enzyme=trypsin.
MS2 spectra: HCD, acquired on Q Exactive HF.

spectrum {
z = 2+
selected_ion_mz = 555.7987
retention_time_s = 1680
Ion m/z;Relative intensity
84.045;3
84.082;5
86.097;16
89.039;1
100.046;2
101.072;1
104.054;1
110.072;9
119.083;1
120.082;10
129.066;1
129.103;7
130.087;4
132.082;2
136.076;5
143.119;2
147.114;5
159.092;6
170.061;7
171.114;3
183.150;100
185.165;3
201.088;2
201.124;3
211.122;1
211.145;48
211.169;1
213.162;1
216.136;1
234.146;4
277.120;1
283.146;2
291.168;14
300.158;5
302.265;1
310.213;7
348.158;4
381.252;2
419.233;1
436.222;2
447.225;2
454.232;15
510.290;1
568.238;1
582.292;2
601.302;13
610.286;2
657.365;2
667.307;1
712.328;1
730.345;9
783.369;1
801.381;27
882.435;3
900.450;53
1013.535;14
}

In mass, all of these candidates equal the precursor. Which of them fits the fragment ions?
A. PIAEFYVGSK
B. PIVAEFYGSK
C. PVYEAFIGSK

Option B. The number of matched b and y ions is 6 for A, 14 for B and 4 for C.

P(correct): 0.99
Explained peaks: 84.05 is imm. E-H2O, 84.08 is imm. K-NH3, 86.10 is imm. L/I, 120.08 is imm. F, 129.10 is y1-H2O, 130.09 is y1-NH3, 136.08 is imm. Y, 143.12 is VA-CO internal, 147.11 is y1, 171.11 is VA internal, 183.15 is a2, 185.17 is IV-CO internal, 201.09 is AE internal, 211.15 is b2, 213.16 is IV internal, 216.14 is y2-H2O, 234.15 is y2, 277.12 is EF internal, 291.17 is y3, 300.16 is VAE internal, 310.21 is b3, 348.16 is AEF internal, 381.25 is b4, 436.22 is y4-H2O, 447.23 is VAEF internal, 454.23 is y4, 510.29 is b5, 601.30 is y5, 657.37 is b6, 712.33 is y6-H2O, 730.35 is y6, 783.37 is y7-H2O, 801.38 is y7, 882.44 is y8-H2O, 900.45 is y8, 1013.54 is y9